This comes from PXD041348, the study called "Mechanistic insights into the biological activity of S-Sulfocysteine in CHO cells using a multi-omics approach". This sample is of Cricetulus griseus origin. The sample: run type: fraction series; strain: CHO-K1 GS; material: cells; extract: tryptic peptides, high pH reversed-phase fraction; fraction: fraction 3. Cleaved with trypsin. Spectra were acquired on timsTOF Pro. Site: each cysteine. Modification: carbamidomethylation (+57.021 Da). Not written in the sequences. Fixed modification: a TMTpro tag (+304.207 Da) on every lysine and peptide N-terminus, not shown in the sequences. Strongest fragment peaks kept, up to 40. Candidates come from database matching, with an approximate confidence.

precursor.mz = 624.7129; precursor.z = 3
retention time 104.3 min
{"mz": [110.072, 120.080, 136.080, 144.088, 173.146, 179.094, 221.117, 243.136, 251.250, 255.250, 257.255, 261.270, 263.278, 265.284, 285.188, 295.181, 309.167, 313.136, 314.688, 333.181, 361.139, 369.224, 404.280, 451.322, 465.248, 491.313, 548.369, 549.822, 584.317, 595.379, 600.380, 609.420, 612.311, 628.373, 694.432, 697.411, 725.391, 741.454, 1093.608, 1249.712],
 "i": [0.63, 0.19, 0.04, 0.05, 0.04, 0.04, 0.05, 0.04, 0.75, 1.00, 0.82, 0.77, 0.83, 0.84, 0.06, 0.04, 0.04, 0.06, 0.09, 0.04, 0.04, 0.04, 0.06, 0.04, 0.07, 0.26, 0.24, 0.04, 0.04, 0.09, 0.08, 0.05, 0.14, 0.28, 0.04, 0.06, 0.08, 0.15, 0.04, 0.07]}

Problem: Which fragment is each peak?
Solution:
- y(1) +K, 451.322
- y(2) +P, 548.369
- b(1) +V, 404.280
- b(2) +S, 491.313
- b(3) +H, 628.373
- b(3)++, 314.688
- b(4) +L, 741.454
- a(3), 600.380
- imm. H, 110.072

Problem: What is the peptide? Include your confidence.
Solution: VSHLLQDNLPK
Confidence in the match: near certain, 99%

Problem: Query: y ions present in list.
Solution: y1 and y2.

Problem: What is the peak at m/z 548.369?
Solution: m/z 548.369 is labelled y(2), which refers to the last 2 residues (PK), charge 1+.